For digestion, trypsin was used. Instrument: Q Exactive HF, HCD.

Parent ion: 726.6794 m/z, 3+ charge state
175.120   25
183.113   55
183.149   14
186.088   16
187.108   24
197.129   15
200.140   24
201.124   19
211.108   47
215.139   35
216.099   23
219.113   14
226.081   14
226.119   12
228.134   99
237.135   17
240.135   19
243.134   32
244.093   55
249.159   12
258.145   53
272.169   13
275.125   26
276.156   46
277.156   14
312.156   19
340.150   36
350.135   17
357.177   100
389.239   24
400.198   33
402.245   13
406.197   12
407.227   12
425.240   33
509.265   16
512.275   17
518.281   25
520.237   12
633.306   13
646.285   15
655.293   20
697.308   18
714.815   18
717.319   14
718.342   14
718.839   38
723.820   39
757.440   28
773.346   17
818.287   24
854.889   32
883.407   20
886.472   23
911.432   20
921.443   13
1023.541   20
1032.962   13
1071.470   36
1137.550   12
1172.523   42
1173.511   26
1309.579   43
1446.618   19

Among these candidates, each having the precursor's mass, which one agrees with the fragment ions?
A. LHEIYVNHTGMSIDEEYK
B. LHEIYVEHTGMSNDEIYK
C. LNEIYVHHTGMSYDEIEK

C - LNEIYVHHTGMSYDEIEK. Matched b and y ions by option: 6 for A, 1 for B and 16 for C.

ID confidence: 0.99
Identified fragments:
200.140  a2
211.108  b2-NH3
215.139  internal-EI-CO
216.099  internal-NE-CO
226.081  internal-NE-H2O
228.134  b2
237.135  internal-VH
243.134  internal-EI
244.093  internal-NE
249.159  internal-IY-CO
258.145  y2-H2O
275.125  internal-HH
276.156  y2
277.156  internal-IY
340.150  b3-NH3
357.177  b3
389.239  y3
400.198  internal-YVH
406.197  internal-EIY
518.281  y4
520.237  internal-NEIY
633.306  y5
646.285  y11-H2O++
655.293  y11++
714.815  y12-H2O++
723.820  y12++
854.889  y14++
883.407  y7
911.432  y15++
1032.962  y17++
1071.470  y9
1172.523  y10
1309.579  y11
1446.618  y12